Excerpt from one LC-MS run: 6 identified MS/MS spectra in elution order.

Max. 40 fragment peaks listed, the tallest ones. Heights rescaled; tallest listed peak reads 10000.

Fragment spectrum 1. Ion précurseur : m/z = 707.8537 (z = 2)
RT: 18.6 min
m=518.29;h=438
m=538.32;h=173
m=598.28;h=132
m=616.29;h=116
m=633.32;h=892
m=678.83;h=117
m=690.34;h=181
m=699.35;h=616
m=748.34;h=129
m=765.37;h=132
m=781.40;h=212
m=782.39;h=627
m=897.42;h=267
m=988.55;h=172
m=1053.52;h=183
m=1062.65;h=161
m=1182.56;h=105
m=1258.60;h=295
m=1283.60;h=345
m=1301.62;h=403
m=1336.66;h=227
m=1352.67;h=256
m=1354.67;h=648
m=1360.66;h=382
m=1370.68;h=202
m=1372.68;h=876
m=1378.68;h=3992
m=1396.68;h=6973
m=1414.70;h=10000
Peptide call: RPQREDDRETL - 90%
Peak identities: {"518.29": "y4", "538.32": "b4", "616.29": "y5-NH3", "633.32": "y5", "699.35": "parent-NH3++", "748.34": "y6", "765.37": "b6-NH3", "782.39": "b6", "897.42": "b7", "1053.52": "b8", "1182.56": "b9", "1258.60": "y10", "1283.60": "b10", "1414.70": "parent"}

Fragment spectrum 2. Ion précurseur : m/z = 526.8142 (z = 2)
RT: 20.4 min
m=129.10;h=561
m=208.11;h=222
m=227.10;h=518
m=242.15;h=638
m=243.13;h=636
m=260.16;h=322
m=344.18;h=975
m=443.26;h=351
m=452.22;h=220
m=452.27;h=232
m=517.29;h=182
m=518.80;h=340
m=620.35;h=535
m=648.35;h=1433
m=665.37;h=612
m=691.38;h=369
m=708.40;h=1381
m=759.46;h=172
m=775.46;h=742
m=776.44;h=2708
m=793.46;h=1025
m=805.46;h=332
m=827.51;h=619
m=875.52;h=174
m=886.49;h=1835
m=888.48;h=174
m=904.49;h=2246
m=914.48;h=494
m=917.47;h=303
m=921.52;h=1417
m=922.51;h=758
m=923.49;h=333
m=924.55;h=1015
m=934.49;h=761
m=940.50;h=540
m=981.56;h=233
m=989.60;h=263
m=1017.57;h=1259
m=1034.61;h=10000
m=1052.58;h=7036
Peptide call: QPSRPVKQL - 99%
Peak identities: {"208.11": "b2-H2O", "242.15": "y2-H2O", "243.13": "y2-NH3", "260.16": "y2", "452.22": "b4-NH3", "452.27": "b8-H2O++", "648.35": "b6-NH3", "665.37": "b6", "775.46": "b7-H2O", "776.44": "b7-NH3", "793.46": "b7", "827.51": "y7", "904.49": "b8-NH3", "921.52": "b8", "924.55": "y8"}

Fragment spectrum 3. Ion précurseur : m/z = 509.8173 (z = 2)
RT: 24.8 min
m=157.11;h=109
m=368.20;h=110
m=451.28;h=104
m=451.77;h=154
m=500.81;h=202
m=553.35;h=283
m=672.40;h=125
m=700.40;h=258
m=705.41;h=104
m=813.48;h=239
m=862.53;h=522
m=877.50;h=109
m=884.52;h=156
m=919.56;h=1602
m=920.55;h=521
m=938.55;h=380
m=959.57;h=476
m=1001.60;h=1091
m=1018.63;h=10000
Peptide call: RPHRGILAV - 90%
Peak identities: {"451.28": "b8++", "500.81": "parent-H2O++", "700.40": "b6-NH3", "813.48": "b7-NH3", "862.53": "y8", "884.52": "b8-NH3", "1018.63": "parent"}

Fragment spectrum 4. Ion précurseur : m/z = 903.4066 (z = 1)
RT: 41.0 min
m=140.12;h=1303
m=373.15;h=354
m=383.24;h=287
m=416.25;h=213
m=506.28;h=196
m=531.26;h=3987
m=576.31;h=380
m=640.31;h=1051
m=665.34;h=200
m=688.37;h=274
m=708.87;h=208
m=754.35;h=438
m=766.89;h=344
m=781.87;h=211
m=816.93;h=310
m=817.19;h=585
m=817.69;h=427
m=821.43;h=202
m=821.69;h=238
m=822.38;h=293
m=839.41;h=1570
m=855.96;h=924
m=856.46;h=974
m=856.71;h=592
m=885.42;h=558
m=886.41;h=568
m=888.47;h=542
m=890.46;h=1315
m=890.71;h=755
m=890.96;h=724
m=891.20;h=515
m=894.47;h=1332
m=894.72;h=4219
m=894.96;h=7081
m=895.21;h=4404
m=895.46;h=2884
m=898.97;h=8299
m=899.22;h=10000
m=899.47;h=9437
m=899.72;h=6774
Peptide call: GPAM(ox)PGINM - 90%
Peak identities: {"373.15": "b4", "531.26": "y5", "576.31": "b7-CH4SO", "640.31": "b7", "754.35": "b8", "839.41": "parent-CH4SO"}

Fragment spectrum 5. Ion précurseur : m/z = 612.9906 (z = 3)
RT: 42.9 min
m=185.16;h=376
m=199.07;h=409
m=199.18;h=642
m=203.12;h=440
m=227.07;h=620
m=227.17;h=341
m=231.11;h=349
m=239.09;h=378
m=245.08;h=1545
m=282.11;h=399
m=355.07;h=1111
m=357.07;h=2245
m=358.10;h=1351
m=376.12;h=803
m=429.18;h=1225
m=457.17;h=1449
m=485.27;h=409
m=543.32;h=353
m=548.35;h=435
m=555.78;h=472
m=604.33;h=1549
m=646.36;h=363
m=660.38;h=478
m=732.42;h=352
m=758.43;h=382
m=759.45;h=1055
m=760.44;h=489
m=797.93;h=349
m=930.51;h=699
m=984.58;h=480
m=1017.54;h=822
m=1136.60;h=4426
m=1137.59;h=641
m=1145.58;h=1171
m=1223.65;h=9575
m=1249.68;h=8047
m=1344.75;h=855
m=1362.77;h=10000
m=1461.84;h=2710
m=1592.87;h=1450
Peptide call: EDMVIIYNRVPKTAST - 90%
Peak identities: {"199.18": "internal II-CO", "203.12": "internal MV-CO", "227.07": "b2-H2O", "227.17": "internal II", "231.11": "internal MV", "245.08": "b2", "358.10": "b3-H2O", "376.12": "b3", "457.17": "b4-H2O", "485.27": "internal PKTAS", "604.33": "y6", "1136.60": "y10", "1249.68": "y11", "1344.75": "y12-H2O", "1362.77": "y12", "1461.84": "y13", "1592.87": "y14"}

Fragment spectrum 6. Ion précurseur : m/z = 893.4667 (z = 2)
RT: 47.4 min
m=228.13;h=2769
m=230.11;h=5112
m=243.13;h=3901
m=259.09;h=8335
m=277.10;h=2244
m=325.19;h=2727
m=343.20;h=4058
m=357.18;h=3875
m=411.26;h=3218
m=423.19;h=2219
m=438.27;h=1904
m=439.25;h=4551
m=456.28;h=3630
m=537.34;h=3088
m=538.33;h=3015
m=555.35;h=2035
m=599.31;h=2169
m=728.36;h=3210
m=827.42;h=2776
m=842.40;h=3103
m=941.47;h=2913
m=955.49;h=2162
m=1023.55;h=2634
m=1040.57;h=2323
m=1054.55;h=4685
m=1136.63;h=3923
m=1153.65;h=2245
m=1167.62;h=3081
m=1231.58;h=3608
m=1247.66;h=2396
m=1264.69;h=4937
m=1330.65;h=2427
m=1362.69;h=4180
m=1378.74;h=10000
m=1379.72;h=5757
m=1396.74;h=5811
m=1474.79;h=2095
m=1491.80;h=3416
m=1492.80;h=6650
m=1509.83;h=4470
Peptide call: QTLIVKNENLENLEE - 99%
Peak identities: {"228.13": "internal NL", "230.11": "b2", "243.13": "internal LE", "259.09": "y2-H2O", "277.10": "y2", "325.19": "b3-H2O", "343.20": "b3", "357.18": "internal ENL", "438.27": "b4-H2O", "439.25": "b4-NH3", "456.28": "b4", "537.34": "b5-H2O", "538.33": "b5-NH3", "555.35": "b5", "728.36": "y6-H2O", "842.40": "y7-H2O", "1023.55": "b9-NH3", "1040.57": "b9", "1136.63": "b10-NH3", "1153.65": "b10", "1231.58": "y10", "1264.69": "b11-H2O", "1330.65": "y11", "1378.74": "b12-H2O", "1379.72": "b12-NH3", "1396.74": "b12", "1491.80": "b13-H2O", "1492.80": "b13-NH3", "1509.83": "b13"}

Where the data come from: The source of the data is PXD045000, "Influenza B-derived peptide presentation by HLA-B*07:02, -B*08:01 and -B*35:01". Species sampled: Homo sapiens. Conditions of this sample: strain: C1R.B*07:02; material: B-lymphoblastoid cells; genotype: transfected with HLA-B*07:02; treatment: uninfected; extract: HLA class I peptides immunopurified with W6/32 antibody; fraction: pool 7. Digestion protocol: none (no protease). Data were collected on Q Exactive.